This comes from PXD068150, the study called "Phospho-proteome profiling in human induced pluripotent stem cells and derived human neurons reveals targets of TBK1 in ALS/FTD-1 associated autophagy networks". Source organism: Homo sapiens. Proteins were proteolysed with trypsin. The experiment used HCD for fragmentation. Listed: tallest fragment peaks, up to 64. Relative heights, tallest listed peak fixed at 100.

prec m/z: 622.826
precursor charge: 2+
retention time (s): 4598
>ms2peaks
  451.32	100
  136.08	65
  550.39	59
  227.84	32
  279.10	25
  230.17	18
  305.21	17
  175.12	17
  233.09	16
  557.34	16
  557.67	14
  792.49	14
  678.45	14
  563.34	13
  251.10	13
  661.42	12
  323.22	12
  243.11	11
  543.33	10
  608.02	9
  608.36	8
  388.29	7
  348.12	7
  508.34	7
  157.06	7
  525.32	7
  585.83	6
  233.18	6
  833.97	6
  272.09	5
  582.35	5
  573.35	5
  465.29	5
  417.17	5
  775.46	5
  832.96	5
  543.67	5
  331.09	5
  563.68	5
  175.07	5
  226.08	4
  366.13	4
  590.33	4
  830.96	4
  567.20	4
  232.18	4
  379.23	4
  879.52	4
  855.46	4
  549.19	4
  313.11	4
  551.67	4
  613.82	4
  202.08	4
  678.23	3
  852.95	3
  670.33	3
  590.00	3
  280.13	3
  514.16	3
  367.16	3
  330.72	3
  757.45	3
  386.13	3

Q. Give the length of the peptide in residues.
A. It contains 8 residues.

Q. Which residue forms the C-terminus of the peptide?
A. That is lysine (K).

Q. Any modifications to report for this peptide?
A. Yes, report a TMTpro tag on K8.

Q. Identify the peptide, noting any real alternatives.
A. YDSSNQVK(tmtpro) 99%

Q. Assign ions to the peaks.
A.
- 136.08: Imm-Y
- 157.06: int SS-H2O
- 175.07: int SS
- 202.08: int SN
- 243.11: int NQ
- 251.10: a2
- 279.10: b2
- 305.21: cleaved tag
- 348.12: b3-H2O
- 366.13: b3
- 417.17: int SSNQ
- 451.32: y1
- 549.19: b5-H2O
- 550.39: y2
- 567.20: b5
- 613.82: precursor-H2O(2+)
- 661.42: y3-NH3
- 678.23: b6-NH3
- 678.45: y3
- 775.46: y4-NH3
- 792.49: y4
- 879.52: y5

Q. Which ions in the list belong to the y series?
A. y1, y2, y3, y4 and y5.